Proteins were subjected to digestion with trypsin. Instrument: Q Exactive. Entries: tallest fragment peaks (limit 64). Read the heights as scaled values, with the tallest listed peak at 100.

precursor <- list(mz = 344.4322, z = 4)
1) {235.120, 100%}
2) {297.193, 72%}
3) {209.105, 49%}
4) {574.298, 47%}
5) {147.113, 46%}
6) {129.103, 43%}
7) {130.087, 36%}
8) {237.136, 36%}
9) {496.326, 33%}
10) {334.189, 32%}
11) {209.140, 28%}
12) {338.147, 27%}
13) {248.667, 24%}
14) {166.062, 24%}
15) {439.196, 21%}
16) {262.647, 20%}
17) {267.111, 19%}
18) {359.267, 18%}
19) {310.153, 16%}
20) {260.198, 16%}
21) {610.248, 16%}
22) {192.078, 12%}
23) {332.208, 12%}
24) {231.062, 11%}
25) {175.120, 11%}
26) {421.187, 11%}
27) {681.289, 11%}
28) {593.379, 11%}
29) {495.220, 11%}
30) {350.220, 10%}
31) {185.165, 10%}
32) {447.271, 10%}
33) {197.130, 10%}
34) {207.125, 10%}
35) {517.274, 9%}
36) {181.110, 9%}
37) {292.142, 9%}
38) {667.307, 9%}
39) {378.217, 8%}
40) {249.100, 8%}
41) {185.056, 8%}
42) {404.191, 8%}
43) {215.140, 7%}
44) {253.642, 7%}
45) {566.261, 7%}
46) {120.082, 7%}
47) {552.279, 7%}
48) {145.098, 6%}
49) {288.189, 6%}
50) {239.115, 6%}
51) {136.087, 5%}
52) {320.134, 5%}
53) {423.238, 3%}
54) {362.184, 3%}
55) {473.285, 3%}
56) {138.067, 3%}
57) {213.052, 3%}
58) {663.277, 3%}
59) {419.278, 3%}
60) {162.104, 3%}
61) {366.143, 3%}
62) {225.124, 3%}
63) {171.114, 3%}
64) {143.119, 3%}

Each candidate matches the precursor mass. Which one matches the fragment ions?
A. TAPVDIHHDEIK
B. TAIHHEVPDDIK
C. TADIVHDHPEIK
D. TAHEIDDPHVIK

Option D.

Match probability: 99%
Matched peaks: y1-H2O (129.103), y1-NH3 (130.087), a2 (145.098), y1 (147.113), y4++ (248.667), y2 (260.198), b3-H2O (292.142), y5++ (297.193), b3 (310.153), internal-AHE-H2O (320.134), internal-PHV (334.189), internal-AHE (338.147), internal-HVI (350.220), y3 (359.267), b4-H2O (421.187), b4 (439.196), internal-PHVI (447.271), internal-HEID (495.220), y4 (496.326), b5 (552.279), y5 (593.379), b6 (667.307)